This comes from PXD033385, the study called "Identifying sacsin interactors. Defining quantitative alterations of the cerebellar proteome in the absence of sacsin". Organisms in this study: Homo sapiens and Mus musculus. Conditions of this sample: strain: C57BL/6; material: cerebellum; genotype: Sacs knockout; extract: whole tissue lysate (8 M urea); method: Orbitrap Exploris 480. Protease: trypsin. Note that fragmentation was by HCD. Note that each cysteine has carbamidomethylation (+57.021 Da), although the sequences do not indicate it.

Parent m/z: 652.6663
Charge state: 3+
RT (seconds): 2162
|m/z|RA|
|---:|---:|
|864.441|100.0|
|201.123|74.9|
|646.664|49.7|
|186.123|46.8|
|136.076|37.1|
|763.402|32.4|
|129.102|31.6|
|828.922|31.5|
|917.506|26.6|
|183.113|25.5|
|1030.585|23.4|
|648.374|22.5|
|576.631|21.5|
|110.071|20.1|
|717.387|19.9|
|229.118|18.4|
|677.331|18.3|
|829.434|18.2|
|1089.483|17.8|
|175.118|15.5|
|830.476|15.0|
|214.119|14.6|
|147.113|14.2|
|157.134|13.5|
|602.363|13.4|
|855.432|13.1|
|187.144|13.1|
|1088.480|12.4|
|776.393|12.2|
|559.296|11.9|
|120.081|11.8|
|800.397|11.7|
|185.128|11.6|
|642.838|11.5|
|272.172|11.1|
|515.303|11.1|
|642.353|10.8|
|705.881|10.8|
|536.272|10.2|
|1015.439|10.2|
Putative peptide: EVAMDDHKLSLDELGRK, 99%
Mods: none; Calculated monoisotopic mass: 1954.9782 Da; Precursor error: -0.6 ppm; Intensity explained: 59%; Bonds covered: 10 of 16
Annotation:
y1: 147.113
y5: 602.363
y6: 717.387
y7: 830.476
y8: 917.506
y9: 1030.585
y11^2: 648.374
y13^2: 763.402
y14^2: 828.922
y15^2: 864.441
y15^3: 576.631
b2: 229.118
y1-18: 129.102
y15-18^2: 855.432
a2: 201.123
prec-18^3: 646.664
Imm-H: 110.071